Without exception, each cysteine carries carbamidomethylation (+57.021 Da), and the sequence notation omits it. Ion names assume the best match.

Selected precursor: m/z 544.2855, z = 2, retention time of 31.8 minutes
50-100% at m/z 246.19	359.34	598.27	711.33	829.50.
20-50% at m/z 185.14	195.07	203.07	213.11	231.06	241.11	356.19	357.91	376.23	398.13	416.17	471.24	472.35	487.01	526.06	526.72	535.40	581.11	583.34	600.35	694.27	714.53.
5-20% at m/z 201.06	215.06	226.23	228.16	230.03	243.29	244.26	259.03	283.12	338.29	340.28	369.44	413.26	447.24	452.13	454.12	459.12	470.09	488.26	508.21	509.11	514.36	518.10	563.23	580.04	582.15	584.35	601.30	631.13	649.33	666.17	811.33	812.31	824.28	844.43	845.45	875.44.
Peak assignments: y2-H2O 228.16, a2 231.06, b2-H2O 241.11, y2 246.19, b2 259.03, b3-H2O 356.19, y6++ 357.91, y3 359.34, y4 472.35, prec-H2O++ 535.40, b5-H2O 598.27, y5 600.35, y5 M+1 601.30, b6-H2O 711.33, y6 714.53, y7 829.50
Top candidate: EEDNQLIVK
Probability: 99%
Theoretical neutral mass: 1086.5557 Da
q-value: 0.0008
Taxon: Mus musculus
Stretches of unproven order: V8-K9

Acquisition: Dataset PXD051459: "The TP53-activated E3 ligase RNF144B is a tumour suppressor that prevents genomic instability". Material from Mus musculus was analysed. Conditions of this sample: material: oncogene-expressing (E1A, HRas G12V) mouse embryonic fibroblasts; genotype: Rnf144b knockdown (shRNA); medium: DMEM with 10% FBS. The proteins underwent trypsin digestion. Instrument: Orbitrap Eclipse; fragmentation: HCD. Low-resolution MS/MS; allow 0.5 m/z on fragment masses.